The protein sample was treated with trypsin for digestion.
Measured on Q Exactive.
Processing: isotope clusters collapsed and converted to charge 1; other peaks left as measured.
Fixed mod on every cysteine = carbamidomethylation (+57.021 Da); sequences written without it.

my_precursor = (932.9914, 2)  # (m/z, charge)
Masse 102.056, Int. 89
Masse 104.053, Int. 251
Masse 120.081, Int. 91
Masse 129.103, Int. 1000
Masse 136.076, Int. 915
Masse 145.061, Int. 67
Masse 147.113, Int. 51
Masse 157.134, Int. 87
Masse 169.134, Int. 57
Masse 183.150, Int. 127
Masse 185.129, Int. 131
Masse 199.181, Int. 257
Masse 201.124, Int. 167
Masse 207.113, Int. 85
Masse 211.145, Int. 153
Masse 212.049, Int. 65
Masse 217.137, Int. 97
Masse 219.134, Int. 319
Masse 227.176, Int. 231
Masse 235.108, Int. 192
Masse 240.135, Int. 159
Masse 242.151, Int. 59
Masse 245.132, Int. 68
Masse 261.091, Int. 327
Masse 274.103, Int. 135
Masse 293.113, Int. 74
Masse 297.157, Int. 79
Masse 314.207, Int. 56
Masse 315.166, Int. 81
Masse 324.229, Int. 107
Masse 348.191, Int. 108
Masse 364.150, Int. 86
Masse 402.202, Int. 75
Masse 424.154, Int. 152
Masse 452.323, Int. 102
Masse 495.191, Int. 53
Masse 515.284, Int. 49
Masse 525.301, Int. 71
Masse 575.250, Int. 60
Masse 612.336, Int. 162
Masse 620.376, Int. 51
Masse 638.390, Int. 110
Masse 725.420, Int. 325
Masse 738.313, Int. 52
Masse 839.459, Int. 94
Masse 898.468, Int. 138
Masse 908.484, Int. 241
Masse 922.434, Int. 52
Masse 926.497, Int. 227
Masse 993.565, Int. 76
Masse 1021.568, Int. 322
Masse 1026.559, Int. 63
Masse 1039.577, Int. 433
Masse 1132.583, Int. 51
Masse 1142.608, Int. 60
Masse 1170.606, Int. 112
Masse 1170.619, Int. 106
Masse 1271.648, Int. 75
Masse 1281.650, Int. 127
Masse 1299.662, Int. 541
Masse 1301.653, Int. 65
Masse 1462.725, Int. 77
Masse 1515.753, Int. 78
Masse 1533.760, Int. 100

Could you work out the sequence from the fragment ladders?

In neutral form, the 2+ precursor at m/z 932.9914 has a mass of 1863.968 Da.

For the b series, read from the N-terminus and start from a proton (1.007):
b2 145.061: +144.054 = perhaps G + S (order unknown)
b3 274.103: +129.042 = E
b4 402.202: +128.099 = K
b6 612.336: +210.134 = perhaps L/I + P (order unknown)
b7 725.420: +113.084 = L/I
b(n) 839.459: +114.039 = a gap consistent with N, or G + G
b(n) 926.497: +87.038 = S
b(n) 1039.577: +113.080 = L/I
b(n) 1170.619: +131.042 = M
b(n) 1299.662: +129.043 = E
b(n) 1462.725: +163.063 = Y
b(n) 1533.760: +71.035 = A
Subtract the last b ion from the whole peptide (MH+, less water): 313.20 = an open gap

Partial sequence: [144.054 Da]EK[210.134 Da]L[114.039 Da]SLMEYA[313.20 Da]. Each L may be isoleucine.

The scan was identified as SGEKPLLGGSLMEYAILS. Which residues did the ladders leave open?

144.054 Da is SG, whose residues add up to 144.053.
210.134 Da is PL, whose residues add up to 210.137.
114.039 Da is GG, whose residues add up to 114.043.
313.20 Da is ILS, whose residues add up to 313.200.
Whole peptide: calculated 1863.965 Da, measured 1863.968.

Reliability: 99%
Fragment assignments: 136.076 [imm(Y)], 1299.662 [b13], 1039.577 [b11], 261.091 [int. ME], 725.420 [b7], 1021.568 [b11-H2O], 219.134 [y2], 199.181 [int. LL-CO], 104.053 [imm(M)], 908.484 [b10-H2O], 227.176 [int. LL], 926.497 [b10], 235.108 [int. YA], 201.124 [y2-H2O], 612.336 [b6], 211.145 [int. PL], 424.154 [int. MEY], 274.103 [b3], 185.129 [int. AI], 1281.650 [b13-H2O], 183.150 [int. PL-CO], 348.191 [int. YAI], 324.229 [int. PLL], 1170.619 [b12], 452.323 [int. KPLL], 1533.760 [b15], 217.137 [int. LM-CO], 839.459 [b9], 102.056 [imm(E)], 157.134 [int. AI-CO], 364.150 [int. EYA], 207.113 [int. YA-CO], 315.166 [int. GEK], 297.157 [int. GEK-H2O], 1515.753 [b15-H2O], 1462.725 [b14], 402.202 [b4], 293.113 [int. EY], 525.301 [int. PLLGGS], 245.132 [int. LM], 145.061 [b2], 314.207 [y3-H2O], 495.191 [int. MEYA]